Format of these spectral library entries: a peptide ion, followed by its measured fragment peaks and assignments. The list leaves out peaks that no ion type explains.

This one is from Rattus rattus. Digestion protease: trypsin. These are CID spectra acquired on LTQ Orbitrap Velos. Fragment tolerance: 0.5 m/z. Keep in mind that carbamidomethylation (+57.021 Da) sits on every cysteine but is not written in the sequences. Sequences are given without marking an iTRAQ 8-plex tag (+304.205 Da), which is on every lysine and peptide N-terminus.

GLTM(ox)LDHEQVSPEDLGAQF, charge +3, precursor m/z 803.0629
276.17 [1000] y2-H2O
294.19 [380] y2
422.36 [94] y4
650.41 [70] y6
705.49 [33] b4-H2O
722.90 [110] b10²⁺
723.51 [45] b4
766.66 [163] b11²⁺
876.48 [275] y8
877.51 [103] y8 isotope
879.56 [43] b13²⁺
937.09 [85] b14²⁺
951.59 [29] b6
963.65 [277] y9
964.50 [92] y9 isotope
993.83 [94] b15²⁺
1057.57 [84] b17²⁺
Confidence: near certain

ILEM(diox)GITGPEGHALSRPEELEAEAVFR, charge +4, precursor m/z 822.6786
305.29 [53] y2-NH3
390.40 [45] a1
418.38 [280] b1
492.31 [99] y4
531.38 [97] b2
632.51 [49] a3
660.51 [105] b3
692.43 [111] y6
732.40 [266] y20³⁺
766.13 [423] y21³⁺
859.32 [346] y15²⁺
880.49 [77] b5
927.79 [192] y16²⁺
934.60 [64] y8
935.63 [47] y8 isotope
956.26 [359] y17²⁺
1020.78 [44] y18²⁺
1069.35 [538] y19²⁺
1097.83 [567] y20²⁺
1148.39 [1000] y21²⁺
1233.45 [141] y23²⁺
1289.67 [77] y11
Confidence: very likely

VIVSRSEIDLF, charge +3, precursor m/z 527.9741
166.02 [61] y1
279.24 [26] y2
394.28 [32] y3
404.42 [28] b1
538.53 [126] b7²⁺
595.06 [311] b8²⁺
652.62 [257] b9²⁺
709.23 [1000] b10²⁺
Confidence: near certain